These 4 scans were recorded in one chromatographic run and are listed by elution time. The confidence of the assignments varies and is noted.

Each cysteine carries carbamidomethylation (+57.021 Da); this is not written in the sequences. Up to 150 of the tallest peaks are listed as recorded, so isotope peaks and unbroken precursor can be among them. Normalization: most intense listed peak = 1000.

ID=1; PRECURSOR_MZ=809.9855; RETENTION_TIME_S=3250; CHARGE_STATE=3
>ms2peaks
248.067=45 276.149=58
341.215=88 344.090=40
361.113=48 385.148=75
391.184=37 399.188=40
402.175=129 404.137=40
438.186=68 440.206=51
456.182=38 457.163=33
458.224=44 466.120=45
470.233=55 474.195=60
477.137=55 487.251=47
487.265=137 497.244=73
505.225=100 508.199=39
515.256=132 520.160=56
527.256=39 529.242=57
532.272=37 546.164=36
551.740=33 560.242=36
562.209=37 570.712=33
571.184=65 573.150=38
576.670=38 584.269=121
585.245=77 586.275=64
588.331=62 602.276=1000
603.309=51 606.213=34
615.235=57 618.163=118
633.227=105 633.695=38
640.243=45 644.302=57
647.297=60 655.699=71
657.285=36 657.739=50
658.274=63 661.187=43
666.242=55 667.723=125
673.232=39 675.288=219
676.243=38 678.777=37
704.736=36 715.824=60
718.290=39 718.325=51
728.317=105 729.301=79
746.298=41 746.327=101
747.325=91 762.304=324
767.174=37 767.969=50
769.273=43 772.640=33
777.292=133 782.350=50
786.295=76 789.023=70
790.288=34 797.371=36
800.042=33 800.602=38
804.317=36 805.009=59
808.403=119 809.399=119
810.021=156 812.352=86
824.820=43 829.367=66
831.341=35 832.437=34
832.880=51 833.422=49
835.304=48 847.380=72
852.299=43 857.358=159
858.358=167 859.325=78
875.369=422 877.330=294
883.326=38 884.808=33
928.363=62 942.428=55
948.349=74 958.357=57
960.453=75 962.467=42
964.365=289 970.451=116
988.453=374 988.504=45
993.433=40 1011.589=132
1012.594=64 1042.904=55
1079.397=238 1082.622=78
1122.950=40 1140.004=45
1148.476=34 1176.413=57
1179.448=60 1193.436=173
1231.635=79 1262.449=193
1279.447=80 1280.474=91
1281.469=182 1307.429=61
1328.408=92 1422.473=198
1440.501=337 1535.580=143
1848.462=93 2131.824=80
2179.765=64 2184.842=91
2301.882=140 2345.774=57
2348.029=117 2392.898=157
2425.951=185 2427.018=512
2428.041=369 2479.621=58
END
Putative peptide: WGTGICAELCSNDSDCPNDEK
Reliability: 0.99
PTMs: only the fixed ones; Mass error: -2.7 ppm; Bond coverage: 16 of 20
Identified fragments: y3 391.184; b4 402.175; int SNDS 404.137; int CSND 477.137; a5 487.265; b5-H2O 497.244; y4 505.225; b5 515.256; y5-H2O 584.269; y5-NH3 585.245; y5 602.276; a6 647.297; b6-H2O 657.285; b6 675.288; b7-H2O 728.317; b7 746.327; b7 13C 747.325; y6 762.304; y13++ 777.292; prec-NH3+++ 804.317; a8 847.380; b8-H2O 857.358; b8-H2O 13C 858.358; y7-H2O 859.325; b8 875.369; y7 877.330; y16-H2O++ 948.349; a9 960.453; y8 964.365; b9-H2O 970.451; b9 988.453; y9 1079.397; b10 1148.476; y10-NH3 1176.413; y10 1193.436; y11-H2O 1262.449; y11 1280.474; y12-H2O 1422.473; y12 1440.501; y13-H2O 1535.580; y19 2184.842

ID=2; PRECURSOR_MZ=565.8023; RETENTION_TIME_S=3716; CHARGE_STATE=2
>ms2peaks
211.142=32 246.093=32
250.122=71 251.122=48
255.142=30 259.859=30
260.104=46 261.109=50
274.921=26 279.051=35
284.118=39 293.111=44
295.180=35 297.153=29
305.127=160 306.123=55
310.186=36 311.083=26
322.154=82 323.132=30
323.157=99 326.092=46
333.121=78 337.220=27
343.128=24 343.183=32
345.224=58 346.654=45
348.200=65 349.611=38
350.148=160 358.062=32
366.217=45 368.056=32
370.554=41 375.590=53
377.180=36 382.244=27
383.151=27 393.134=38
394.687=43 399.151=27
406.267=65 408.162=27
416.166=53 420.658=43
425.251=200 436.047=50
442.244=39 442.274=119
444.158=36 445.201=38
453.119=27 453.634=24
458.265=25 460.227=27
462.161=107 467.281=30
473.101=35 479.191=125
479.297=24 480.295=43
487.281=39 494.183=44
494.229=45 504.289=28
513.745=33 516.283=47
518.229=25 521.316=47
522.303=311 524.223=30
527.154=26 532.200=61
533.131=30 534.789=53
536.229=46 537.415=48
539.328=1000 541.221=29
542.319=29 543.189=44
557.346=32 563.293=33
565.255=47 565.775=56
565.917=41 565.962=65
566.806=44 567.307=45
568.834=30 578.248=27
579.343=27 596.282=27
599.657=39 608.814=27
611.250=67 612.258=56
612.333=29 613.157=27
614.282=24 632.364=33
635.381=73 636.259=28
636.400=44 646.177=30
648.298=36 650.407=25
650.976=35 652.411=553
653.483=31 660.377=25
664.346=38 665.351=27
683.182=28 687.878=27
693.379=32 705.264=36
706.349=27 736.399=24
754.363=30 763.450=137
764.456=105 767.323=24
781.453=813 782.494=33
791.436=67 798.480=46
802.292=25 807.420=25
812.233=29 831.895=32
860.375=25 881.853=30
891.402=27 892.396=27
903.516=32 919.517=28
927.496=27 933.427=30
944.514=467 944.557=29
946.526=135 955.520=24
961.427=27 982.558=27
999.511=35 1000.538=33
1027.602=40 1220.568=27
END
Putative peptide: WYELPPGIR
Reliability: 0.99
PTMs: none; Mass error: -1.8 ppm; Bond coverage: 6 of 8
Identified fragments: int LP 211.142; int YE 293.111; a2 322.154; y3 345.224; b2 350.148; y4-NH3 425.251; y4 442.274; b3 479.191; y5-NH3 522.303; y5 539.328; y6-NH3 635.381; y6 652.411; y7-H2O 763.450; y7-H2O 13C 764.456; y7 781.453; y8-NH3 927.496; y8 944.514

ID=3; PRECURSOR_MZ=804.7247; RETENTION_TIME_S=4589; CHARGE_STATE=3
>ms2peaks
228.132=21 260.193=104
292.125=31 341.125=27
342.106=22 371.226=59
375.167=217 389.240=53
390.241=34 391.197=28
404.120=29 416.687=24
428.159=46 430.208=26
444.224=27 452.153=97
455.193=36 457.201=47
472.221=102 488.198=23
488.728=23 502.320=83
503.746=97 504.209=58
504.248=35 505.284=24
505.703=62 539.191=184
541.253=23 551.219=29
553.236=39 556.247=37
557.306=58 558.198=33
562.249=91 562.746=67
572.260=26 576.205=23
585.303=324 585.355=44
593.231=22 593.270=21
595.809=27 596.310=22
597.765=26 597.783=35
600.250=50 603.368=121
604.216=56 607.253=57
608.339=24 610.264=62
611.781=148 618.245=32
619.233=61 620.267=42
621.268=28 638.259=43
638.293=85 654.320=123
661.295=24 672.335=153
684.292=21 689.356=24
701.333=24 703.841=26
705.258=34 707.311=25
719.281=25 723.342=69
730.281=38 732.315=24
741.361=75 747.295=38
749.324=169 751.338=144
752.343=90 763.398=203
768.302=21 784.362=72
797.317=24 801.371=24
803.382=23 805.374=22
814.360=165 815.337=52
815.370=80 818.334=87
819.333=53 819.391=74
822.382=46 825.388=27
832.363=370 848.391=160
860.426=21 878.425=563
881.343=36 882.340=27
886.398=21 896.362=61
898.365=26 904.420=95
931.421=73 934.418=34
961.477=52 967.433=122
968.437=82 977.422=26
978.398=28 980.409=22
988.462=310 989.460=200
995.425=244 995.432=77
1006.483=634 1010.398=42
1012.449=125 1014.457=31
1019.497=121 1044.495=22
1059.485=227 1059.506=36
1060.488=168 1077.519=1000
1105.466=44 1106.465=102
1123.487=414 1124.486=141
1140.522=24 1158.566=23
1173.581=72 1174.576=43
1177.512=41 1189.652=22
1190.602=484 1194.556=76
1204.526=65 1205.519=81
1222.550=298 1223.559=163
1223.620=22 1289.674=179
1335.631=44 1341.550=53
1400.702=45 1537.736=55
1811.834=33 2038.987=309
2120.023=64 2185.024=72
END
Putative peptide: INM[+15.9949]PLSCYQVLAQDCTIELK
Reliability: 0.99
PTMs: oxidation on M3; Mass error: -0.5 ppm; Bond coverage: 17 of 19
Identified fragments: b2 228.132; y2 260.193; y3-H2O 371.226; b3 375.167; y3 389.240; int YQV 391.197; int QDC 404.120; a4 444.224; b4-NH3 455.193; b4 472.221; y4 502.320; y8++ 503.746; int CTIE 504.209; y8++ 13C 504.248; int SCYQ 539.191; a5 557.306; b5 585.303; y5-H2O 585.355; y10++ 595.809; y10++ 13C 596.310; y5 603.368; b6-CH4SO 608.339; int PLSCY 621.268; b6-H2O 654.320; b6 672.335; int PLSCYQ 749.324; y6 763.398; b7-H2O 814.360; b7-NH3 815.337; b7-H2O 13C 815.370; b7 832.363; y7 878.425; a8 967.433; a8 13C 968.437; b8-H2O 977.422; b8-NH3 978.398; b8 995.432; y8 1006.483; y17++ 1019.497; b9-CH4SO 1059.485; y9-H2O 1059.506; b9-CH4SO 13C 1060.488; y9 1077.519; b9-H2O 1105.466; b9-NH3 1106.465; b9 1123.487; b9 13C 1124.486; y10-NH3 1173.581; y10-NH3 13C 1174.576; y10 1190.602; a10 1194.556; b10-NH3 1205.519; b10 1222.550; b10 13C 1223.559; y11 1289.674; b11 1335.631; y12-NH3 1400.702; y18 2185.024

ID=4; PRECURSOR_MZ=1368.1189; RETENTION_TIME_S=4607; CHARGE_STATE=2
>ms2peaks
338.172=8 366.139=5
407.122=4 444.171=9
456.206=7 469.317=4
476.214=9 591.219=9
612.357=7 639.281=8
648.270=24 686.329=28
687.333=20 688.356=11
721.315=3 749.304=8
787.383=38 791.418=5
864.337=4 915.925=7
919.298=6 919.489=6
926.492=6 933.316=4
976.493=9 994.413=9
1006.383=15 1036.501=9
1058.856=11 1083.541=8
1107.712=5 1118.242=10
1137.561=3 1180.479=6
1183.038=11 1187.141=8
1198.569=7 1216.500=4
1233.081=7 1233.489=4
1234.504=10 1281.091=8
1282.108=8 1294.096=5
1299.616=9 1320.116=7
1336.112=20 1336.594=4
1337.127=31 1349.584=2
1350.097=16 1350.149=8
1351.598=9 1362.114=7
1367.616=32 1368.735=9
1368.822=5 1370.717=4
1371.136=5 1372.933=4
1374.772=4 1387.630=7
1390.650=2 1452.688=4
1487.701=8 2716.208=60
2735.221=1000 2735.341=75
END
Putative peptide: GDSM[+15.9949]LQTDAESVVSTYTFTPTPEDK
Reliability: 0.60
Identified fragments: b4 407.122; b5-CH4SO 456.206; b6 648.270; y6 686.329; y6 13C 687.333; a7 721.315; b7 749.304; y7 787.383; b8 864.337; y10 1198.569; b12-NH3 1233.489; y23++ 1282.108; y11 1299.616; prec-CH4SO++ 1336.112; b13 1349.584; prec 2735.221

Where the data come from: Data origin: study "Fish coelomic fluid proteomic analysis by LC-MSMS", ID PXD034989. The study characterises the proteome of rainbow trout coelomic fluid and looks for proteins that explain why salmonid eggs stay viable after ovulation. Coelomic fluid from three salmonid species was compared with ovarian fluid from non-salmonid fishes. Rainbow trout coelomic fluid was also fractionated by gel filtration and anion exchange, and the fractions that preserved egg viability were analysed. The digest was prepared with trypsin. Data were collected on timsTOF Pro.